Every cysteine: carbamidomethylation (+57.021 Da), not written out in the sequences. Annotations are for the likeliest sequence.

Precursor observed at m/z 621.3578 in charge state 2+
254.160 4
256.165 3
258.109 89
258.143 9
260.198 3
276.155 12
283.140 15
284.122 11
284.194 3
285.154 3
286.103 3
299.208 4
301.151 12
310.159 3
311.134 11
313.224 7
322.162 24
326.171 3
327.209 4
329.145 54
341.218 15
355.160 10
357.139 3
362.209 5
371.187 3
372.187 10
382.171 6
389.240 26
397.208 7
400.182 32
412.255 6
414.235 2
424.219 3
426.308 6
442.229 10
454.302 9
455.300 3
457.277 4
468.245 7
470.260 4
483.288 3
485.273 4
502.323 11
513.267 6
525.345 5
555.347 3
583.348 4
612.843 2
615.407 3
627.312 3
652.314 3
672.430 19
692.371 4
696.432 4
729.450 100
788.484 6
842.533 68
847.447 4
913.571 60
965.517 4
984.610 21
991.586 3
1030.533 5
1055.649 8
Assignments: 276.16 = y(2)+ +EK | 389.24 = y(3)+ +L | 502.32 = y(4)+ +I | 615.41 = y(5)+ +L | 672.43 = y(6)+ +G | 729.45 = y(7)+ +G | 842.53 = y(8)+ +L | 913.57 = y(9)+ +A | 984.61 = y(10)+ +A | 1055.65 = y(11)+ +A | 258.11 = b(3)+ +ADA | 329.15 = b(4)+ +A | 400.18 = b(5)+ +A | 513.27 = b(6)+ +L | 627.31 = b(8)+ +GG | 258.14 = y(2)-H2O+ | 311.13 = b(4)-H2O+ | 382.17 = b(5)-H2O+ | 301.15 = a(4)+ | 372.19 = a(5)+ | 485.27 = a(6)+ | 612.84 = prec-NH3++ | 256.17 = internal AAL | 284.19 = internal GLI | 341.22 = internal LGGL
Candidate: ADAAALGGLILEK
Confidence: very high, 99%
Modifications: none
Chemical formula: C55H96N14O18
Calculated monoisotopic mass: 1240.7027 Da
Matched intensity: 73%
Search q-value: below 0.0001
Precursor neutral mass: 1240.701 Da
Order taken from the database: A1-D2, E12-K13

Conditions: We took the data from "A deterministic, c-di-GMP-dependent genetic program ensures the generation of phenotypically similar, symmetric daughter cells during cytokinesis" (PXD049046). Biological source: Myxococcus xanthus. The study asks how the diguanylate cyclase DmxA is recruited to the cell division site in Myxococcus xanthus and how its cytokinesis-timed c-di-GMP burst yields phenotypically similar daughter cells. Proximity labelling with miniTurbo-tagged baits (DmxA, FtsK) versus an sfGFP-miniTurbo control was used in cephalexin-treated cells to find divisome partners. Recorded for this sample: material: cells; treatment: biotin 100 µM and cephalexin 35 µg/ml; time: 4 h; medium: 1% CTT liquid medium; extract: streptavidin enrichment of biotinylated proteins, on-bead tryptic digest. Digestion enzyme: trypsin. Spectra were acquired by HCD fragmentation; the instrument was Orbitrap Exploris 480.